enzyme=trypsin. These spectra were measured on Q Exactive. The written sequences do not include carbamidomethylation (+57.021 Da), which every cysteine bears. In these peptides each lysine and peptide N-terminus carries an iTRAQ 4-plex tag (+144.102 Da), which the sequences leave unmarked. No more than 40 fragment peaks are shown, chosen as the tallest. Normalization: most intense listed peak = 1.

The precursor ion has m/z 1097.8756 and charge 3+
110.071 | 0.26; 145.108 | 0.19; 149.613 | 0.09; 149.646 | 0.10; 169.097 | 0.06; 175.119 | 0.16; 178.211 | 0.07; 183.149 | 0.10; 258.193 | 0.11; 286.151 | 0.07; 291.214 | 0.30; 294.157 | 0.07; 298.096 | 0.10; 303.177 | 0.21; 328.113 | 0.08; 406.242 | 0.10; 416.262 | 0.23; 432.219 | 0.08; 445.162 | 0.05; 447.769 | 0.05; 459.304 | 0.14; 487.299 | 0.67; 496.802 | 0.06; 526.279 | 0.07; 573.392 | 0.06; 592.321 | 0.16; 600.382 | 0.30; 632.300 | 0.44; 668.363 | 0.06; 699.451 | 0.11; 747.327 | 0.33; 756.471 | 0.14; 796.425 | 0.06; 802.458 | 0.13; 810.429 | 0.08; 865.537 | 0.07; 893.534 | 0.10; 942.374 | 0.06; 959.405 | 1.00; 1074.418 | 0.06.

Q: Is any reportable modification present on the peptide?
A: No, there is none to report.

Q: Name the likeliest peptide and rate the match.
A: LTGAIVGHVGDGNFHCILLVDPDDAEEQR - confident, 99%

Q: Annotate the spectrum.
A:
110.071,immonium H
145.108,tag ion
175.119,y1
258.193,b1
286.151,y2-NH3
294.157,int(VGH)
298.096,int(HC)
303.177,y2
328.113,int(DPD)
416.262,b3
432.219,y3
445.162,int(FHC)
459.304,a4
487.299,b4
496.802,b9^2
600.382,b5
632.300,y5
668.363,b13^2
699.451,b6
747.327,y6
756.471,b7
810.429,b15^2
865.537,a8
893.534,b8
942.374,y8-NH3
959.405,y8